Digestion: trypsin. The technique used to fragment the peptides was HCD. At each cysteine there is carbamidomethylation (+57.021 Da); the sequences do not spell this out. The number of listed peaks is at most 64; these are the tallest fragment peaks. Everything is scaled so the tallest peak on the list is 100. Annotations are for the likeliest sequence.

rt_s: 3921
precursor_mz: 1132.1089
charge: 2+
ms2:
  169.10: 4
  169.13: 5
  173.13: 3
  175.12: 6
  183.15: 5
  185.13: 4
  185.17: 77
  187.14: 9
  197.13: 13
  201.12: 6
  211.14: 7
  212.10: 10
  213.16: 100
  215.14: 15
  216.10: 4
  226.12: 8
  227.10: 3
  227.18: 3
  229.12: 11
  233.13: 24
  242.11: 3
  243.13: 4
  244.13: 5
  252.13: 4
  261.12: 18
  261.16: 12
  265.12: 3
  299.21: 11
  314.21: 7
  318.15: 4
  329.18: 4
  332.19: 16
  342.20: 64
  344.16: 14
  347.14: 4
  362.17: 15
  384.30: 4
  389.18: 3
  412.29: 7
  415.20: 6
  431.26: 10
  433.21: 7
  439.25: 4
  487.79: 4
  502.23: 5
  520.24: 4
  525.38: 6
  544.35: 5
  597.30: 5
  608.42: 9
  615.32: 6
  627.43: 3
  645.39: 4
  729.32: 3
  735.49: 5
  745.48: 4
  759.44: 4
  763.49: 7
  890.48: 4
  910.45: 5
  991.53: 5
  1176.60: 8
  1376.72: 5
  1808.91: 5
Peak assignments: internal SL-CO (173.13) | internal IP-CO (183.15) | a2 (185.17) | internal TL-CO (187.14) | internal TL-H2O (197.13) | internal SL (201.12) | internal IP (211.14) | b2 (213.16) | internal TL (215.14) | internal NT (216.10) | internal VE (229.12) | internal PY-CO (233.13) | internal EI (243.13) | y2-NH3 (244.13) | internal PY (261.12) | y2 (261.16) | internal YT (265.12) | a3 (314.21) | internal NTL (329.18) | y3 (332.19) | b3 (342.20) | internal PYT-H2O (344.16) | internal TMN (347.14) | internal PYT (362.17) | y4 (431.26) | internal PYTA (433.21) | internal VEIP (439.25) | internal PYTAS (520.24) | y5 (544.35) | y6 (645.39) | y7 (759.44) | y8 (890.48) | y9 (991.53) | y11 (1176.60) | y13 (1376.72) | y17 (1808.91)
Proposed sequence: LVEIPYTASLGQTMNTLVANK
Assignment confidence: 99%
Close rivals: none
Molecular formula: C100H167N25O32S | Monoisotopic mass: 2262.1930 Da | Matched intensity: 77% | Stretches of unproven order: L1-V2, P5-A8, S9-L10, G11-Q12, N20-K21